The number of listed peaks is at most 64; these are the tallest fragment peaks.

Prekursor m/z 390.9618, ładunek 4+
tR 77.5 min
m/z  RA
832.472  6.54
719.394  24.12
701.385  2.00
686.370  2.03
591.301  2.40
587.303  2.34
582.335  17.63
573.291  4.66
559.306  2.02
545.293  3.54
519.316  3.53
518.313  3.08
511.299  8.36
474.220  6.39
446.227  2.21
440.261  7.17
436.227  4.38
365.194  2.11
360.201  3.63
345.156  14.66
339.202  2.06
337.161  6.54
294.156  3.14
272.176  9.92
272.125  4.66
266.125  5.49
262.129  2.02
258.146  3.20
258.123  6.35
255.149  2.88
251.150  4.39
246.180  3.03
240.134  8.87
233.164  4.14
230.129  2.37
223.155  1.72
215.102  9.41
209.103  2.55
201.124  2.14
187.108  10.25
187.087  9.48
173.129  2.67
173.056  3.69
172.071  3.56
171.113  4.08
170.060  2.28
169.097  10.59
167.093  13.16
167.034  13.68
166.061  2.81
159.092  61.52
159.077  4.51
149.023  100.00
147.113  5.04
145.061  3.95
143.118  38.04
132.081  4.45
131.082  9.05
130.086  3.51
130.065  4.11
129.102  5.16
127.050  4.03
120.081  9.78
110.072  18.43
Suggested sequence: VDGISAWIHAAH[Carbamidomethyl]VK (fairly high, 90%)
Formula: C71H109N21O19; Intensity explained: 42%; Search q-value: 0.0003; Precursor neutral mass: 1559.818 Da
Ions assigned: 110.072 [imm H], 129.102 [y1-H2O+], 130.086 [y1-NH3+], 147.113 [y1+], 159.092 [imm W], 187.108 [a2+], 215.102 [b2+], 240.134 [internal-GIS-H2O], 246.180 [y2+], 258.146 [internal-GIS], 272.125 [b3+], 337.161 [internal-AAH[Carbamidomethyl]], 345.156 [internal-SAW], 360.201 [y6++], 365.194 [internal-AH[Carbamidomethyl]V], 436.227 [internal-AAH[Carbamidomethyl]V], 440.261 [y3+], 474.220 [internal-HAAH[Carbamidomethyl]], 511.299 [y4+], 582.335 [y5+], 719.394 [y6+], 832.472 [y7+]

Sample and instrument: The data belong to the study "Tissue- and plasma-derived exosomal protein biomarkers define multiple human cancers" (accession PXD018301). Species listed for the study: Homo sapiens and Mus musculus. Exosomes from conditioned media were isolated by sequential centrifugation and 100,000 xg ultracentrifugation; proteins were reduced, alkylated, and digested with LysC/trypsin, desalted on C18, and analysed by nano-LC-MS/MS on Q Exactive instruments. Experimental condition: strain: Pan02 (pancreatic cancer cell line); material: exosomes from cell culture supernatant; extract: sequential ultracentrifugation, tryptic digest. The proteins underwent trypsin digestion. Fragmentation = HCD.